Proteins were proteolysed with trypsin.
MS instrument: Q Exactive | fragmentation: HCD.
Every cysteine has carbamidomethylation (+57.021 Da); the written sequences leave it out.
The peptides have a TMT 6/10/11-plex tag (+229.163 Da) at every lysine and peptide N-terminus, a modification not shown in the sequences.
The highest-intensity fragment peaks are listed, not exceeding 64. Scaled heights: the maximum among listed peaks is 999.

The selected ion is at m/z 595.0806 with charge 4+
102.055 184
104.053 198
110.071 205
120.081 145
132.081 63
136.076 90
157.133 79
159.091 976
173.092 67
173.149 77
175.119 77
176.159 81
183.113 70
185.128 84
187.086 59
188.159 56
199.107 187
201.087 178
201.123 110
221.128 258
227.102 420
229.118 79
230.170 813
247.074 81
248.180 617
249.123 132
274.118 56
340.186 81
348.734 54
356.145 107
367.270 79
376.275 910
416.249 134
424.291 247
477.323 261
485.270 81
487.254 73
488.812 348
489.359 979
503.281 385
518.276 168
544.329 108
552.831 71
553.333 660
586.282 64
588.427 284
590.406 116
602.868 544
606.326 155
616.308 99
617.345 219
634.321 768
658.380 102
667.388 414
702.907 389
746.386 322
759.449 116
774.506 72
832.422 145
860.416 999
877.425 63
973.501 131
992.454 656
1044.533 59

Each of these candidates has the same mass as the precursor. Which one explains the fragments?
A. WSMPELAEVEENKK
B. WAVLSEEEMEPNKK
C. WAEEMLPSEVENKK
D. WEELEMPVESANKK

A (WSMPELAEVEENKK). A count of matched b and y ions gives 15 for A, 6 for B, 6 for C and 4 for D.

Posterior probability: 99%
Assigned peaks:
102.055: imm(E)
104.053: imm(M)
157.133: int(LA-CO)
159.091: imm(W)
173.092: int(AE-CO)
185.128: int(LA)
199.107: int(PE-CO)
201.087: int(AE)
201.123: int(EV-CO)
227.102: int(PE)
229.118: int(EV)
230.170: cleaved tag
340.186: int(PEL)
367.270: y2^2+
376.275: y1
416.249: b1
424.291: y3^2+
485.270: b2-H2O
488.812: y4^2+
503.281: b2
544.329: y5-H2O^2+
553.333: y5^2+
602.868: y6^2+
606.326: a3
616.308: b3-H2O
634.321: b3
658.380: y7-H2O^2+
667.388: y7^2+
702.907: y8^2+
759.449: y9^2+
832.422: a5
860.416: b5
973.501: b6
1044.533: b7